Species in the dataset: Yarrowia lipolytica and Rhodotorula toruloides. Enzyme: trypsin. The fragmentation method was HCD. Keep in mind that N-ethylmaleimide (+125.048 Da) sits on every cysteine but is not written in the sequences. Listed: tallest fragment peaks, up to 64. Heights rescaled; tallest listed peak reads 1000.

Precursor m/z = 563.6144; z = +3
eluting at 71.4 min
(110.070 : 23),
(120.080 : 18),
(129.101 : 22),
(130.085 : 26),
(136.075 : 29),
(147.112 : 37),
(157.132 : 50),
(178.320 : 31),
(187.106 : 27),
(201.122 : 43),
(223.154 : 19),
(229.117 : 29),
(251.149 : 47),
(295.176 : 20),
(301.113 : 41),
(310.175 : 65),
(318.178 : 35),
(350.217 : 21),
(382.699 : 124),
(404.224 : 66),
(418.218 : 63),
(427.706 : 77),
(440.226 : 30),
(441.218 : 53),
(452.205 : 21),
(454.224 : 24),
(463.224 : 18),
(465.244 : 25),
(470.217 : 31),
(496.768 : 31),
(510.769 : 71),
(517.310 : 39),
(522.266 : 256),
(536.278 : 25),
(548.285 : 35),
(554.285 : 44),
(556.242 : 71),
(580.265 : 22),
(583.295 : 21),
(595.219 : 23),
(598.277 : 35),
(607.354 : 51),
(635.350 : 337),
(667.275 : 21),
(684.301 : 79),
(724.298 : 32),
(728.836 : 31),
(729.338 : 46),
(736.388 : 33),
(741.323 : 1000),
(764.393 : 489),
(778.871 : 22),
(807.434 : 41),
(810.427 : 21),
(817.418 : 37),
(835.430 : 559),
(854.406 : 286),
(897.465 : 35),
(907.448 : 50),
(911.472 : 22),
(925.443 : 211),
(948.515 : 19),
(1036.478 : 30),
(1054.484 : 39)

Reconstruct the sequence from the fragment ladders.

The precursor at m/z 563.6144, charge 3+, has a neutral mass of 1687.821 Da.

y series (read from the C-terminus; start 19.018, water plus a proton):
y1 147.112: +128.094 = K
y2 310.175: +163.063 = Y
y3 441.218: +131.043 = M
y4 556.242: +115.024 = D
y5 684.301: +128.059 = Q
y6 741.323: +57.022 = G
y7 854.406: +113.083 = L/I
y8 925.443: +71.037 = A
y9 1054.484: +129.041 = E
Gap between the last y ion and the whole peptide (MH+): 634.34 = residues not identified by this step

b-ion ladder, read starting at the N-terminus, from a single proton (1.007):
b2 251.149: +250.142 = perhaps H + L/I (order unknown)
b3 350.217: +99.068 = V
b4 465.244: +115.027 = D
b5 522.266: +57.022 = G
b6 635.350: +113.084 = L/I
b7 764.393: +129.043 = E
b8 835.430: +71.037 = A
b9 948.515: +113.085 = L/I

What the steps support is [gap 250.142]VDGLEALGQDMYK; they leave the rest open. L is written for L/I.

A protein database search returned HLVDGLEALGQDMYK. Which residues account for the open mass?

HL accounts for the 250.142 gap (calc. 250.143).
Calculated mass 1687.824 Da; observed 1687.821 Da.

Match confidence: very strong
Labelled peaks:
110.070,imm(H)
129.101,y1-H2O
130.085,y1-NH3
136.075,imm(Y)
147.112,y1
223.154,a2
251.149,b2
301.113,internal GQD
310.175,y2
318.178,b6++
350.217,b3
382.699,b7++
418.218,b8++
427.706,y7++
441.218,y3
454.224,y8-H2O++
463.224,y8++
465.244,b4
522.266,b5
556.242,y4
607.354,a6
635.350,b6
667.275,y5-NH3
684.301,y5
724.298,y6-NH3
741.323,y6
764.393,b7
807.434,a8
817.418,b8-H2O
835.430,b8
854.406,y7
925.443,y8
948.515,b9
1036.478,y9-H2O
1054.484,y9